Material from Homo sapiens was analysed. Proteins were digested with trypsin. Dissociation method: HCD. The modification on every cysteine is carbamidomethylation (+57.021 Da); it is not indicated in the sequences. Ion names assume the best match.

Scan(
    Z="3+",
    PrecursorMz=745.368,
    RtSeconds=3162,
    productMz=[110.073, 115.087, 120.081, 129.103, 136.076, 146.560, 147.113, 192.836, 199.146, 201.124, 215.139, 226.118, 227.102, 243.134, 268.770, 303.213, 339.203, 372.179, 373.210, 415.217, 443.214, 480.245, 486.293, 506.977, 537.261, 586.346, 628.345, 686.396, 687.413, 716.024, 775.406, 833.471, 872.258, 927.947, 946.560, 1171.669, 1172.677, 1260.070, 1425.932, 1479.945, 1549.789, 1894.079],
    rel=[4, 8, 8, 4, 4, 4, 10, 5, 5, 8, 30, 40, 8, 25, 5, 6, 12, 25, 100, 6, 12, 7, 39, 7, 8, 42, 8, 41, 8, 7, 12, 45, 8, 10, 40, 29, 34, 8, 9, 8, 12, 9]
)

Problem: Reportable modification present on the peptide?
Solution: None.

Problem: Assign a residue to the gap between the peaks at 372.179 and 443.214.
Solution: The interval measures 71.035 and matches alanine (A), residue mass 71.037.

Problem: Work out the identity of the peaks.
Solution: 147.113 [y1 +K], 373.210 [y3 +PE], 486.293 [y4 +L], 686.396 [y6 +TV], 833.471 [y7 +F], 946.560 [y8 +L], 1171.669 [y10 +PQ], 586.346 [y10(2+)], 243.134 [b2 +IE], 372.179 [b3 +E], 443.214 [b4 +A], 129.103 [y1-H2O], 628.345 [y11-NH3(2+)], 215.139 [a2], 415.217 [a4], 201.124 [internal-TV], 226.118 [internal-PQ], 227.102 [internal-PE], 339.203 [internal-PQL], 120.081 [F immonium], 1172.677 [y10 13C]

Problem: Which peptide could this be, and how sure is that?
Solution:
  IEEAMDGSETPQLFTVLPEK, probability 99%

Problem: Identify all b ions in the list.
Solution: b2, b3 and b4.

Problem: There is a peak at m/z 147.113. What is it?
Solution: Assignment for m/z 147.113: y1, i.e. the last residue (K), charge 1+.